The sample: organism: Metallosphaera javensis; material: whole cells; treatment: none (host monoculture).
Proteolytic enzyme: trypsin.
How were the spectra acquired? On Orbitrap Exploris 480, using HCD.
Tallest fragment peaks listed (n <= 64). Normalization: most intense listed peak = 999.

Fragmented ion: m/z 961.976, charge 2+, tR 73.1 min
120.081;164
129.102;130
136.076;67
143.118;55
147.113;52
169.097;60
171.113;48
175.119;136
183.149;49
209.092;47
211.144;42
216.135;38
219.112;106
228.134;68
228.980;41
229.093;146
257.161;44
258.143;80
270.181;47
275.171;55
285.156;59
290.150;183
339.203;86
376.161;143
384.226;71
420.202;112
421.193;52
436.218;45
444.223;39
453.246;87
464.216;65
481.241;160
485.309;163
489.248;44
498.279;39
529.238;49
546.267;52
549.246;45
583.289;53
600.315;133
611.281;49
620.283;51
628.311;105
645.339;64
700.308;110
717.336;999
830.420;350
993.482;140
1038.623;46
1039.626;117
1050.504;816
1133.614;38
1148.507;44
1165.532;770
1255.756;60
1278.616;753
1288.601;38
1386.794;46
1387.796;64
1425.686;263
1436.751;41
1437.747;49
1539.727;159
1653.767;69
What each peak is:
m/z 717.336: y6
m/z 1050.504: y9
m/z 1165.532: y10
m/z 1278.616: y11
m/z 830.420: y7
m/z 1425.686: y12
m/z 120.081: imm. F
m/z 481.241: b5-17
m/z 1539.727: y13
m/z 229.093: int NN
m/z 376.161: int NNF
m/z 993.482: y8
m/z 175.119: y1
m/z 129.102: a2
m/z 420.202: y3
m/z 700.308: y6-17
m/z 628.311: b6-17
m/z 384.226: b4
m/z 1653.767: y14
m/z 228.134: int IN
m/z 136.076: imm. Y
m/z 645.339: b6
m/z 169.097: int PA
m/z 285.156: int GIN
m/z 143.118: int GI-28
m/z 620.283: y5
m/z 183.149: int LP-28
m/z 171.113: int GI
m/z 270.181: b3
m/z 549.246: y4
m/z 489.248: int INNF
m/z 1148.507: y10-17
m/z 211.144: int LP
Proposed peptide: VGINNFLN(deam)GYLPAENMR
Confidence: 0.99
Formula: C85H131N23O26S
Calculated mass: 1921.9356 Da
Matched intensity: 76%
Bond coverage: 13 of 16
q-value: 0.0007
Residues whose order the peaks leave open: V1-I3, N15-M16